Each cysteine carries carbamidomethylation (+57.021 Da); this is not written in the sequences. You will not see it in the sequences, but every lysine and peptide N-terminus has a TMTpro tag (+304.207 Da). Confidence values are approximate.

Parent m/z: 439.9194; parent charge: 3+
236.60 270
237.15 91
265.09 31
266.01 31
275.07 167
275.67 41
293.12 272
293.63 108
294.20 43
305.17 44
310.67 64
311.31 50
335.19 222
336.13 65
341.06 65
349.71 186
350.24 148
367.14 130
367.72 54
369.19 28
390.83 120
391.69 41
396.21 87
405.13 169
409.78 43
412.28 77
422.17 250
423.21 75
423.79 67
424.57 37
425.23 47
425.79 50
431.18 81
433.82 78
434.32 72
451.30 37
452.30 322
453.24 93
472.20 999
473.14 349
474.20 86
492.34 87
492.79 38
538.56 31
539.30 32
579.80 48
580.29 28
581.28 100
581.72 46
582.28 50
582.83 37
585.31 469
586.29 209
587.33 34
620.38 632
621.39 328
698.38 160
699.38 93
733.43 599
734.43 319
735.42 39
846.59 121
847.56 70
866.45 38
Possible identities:
- FPALIHCR [99%]
Molecular formula: C54[13C]7H97N15[15N]2O13S; Monoisotopic mass: 1316.7348 Da; Mass error: +1.2 ppm; Bonds covered: 5 of 7; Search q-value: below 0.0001; Protein match: CAIB/BAIF family protein (KY5_0316c, A0A291Q1H5); Residues: 120-127; Organism: Streptomyces formicae; Order not shown by the fragments: P2-A3, C7-R8
Peak annotations:
335.19 y2 +CR
472.20 y3 +H
236.60 y3^2+
585.31 y4 +I
293.12 y4^2+
698.38 y5 +L
349.71 y5^2+
866.45 y7 +PA
433.82 y7^2+
452.30 b1 +F
620.38 b3 +PA
733.43 b4 +L
367.14 b4^2+
846.59 b5 +I
423.79 b5^2+
492.34 b6^2+ +H
453.24 b1 isotope
473.14 y3 isotope
586.29 y4 isotope
621.39 b3 isotope
699.38 y5 isotope
734.43 b4 isotope
847.56 b5 isotope

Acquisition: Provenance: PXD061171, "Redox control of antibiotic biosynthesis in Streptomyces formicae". Taxon: Streptomyces formicae. The sample: material: whole-cell biomass; medium: SFM agar; time: 5 days growth. The digesting enzyme was trypsin. The peptide ions were fragmented by CID; the mass spectrometer was Orbitrap Eclipse. Expect fragment mass errors of up to 0.5 m/z.